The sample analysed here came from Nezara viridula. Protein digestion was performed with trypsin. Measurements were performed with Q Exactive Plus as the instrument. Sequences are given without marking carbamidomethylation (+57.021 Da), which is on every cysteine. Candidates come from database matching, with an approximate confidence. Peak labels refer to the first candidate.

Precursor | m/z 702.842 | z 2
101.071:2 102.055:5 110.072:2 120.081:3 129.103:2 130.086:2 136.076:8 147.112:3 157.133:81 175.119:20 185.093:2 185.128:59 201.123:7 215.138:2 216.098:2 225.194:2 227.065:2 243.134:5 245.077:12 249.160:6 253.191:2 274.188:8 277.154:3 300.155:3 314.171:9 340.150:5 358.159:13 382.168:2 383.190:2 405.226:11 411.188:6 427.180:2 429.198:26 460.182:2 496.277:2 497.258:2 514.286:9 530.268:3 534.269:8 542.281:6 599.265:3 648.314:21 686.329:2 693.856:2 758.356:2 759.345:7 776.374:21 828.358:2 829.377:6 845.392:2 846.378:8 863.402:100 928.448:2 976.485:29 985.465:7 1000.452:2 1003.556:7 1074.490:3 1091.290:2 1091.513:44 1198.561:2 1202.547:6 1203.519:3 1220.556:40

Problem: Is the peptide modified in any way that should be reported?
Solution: Modifications to report: none.

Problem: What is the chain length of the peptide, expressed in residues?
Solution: The peptide has 12 residues.

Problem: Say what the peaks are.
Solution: y1 +R = 175.119; y2 +V = 274.188; y3 +M = 405.226; y4 +E = 534.269; y5 +N = 648.314; y6 +Q = 776.374; y7 +S = 863.402; y8 +L = 976.485; y9 +D = 1091.513; y10 +E = 1220.556; b2 +AL = 185.128; b3 +E = 314.171; b4 +D = 429.198; b5 +L = 542.281; b9 = 1000.452; y6-H2O = 758.356; y6-NH3 = 759.345; y7-H2O = 845.392; y7-NH3 = 846.378; y9-NH3 = 1074.490; y10-H2O = 1202.547; y10-NH3 = 1203.519; b4-H2O = 411.188; a2 = 157.133; a5 = 514.286; internal-LS = 201.123; internal-LE-CO = 215.138; internal-SQ = 216.098; internal-ED-H2O = 227.065; internal-LE = 243.134; internal-ED = 245.077; internal-LED-H2O = 340.150; internal-LED = 358.159; imm Q = 101.071; imm E = 102.055

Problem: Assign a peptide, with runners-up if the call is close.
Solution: ALEDLSQNEMVR
Chance of being right: 0.99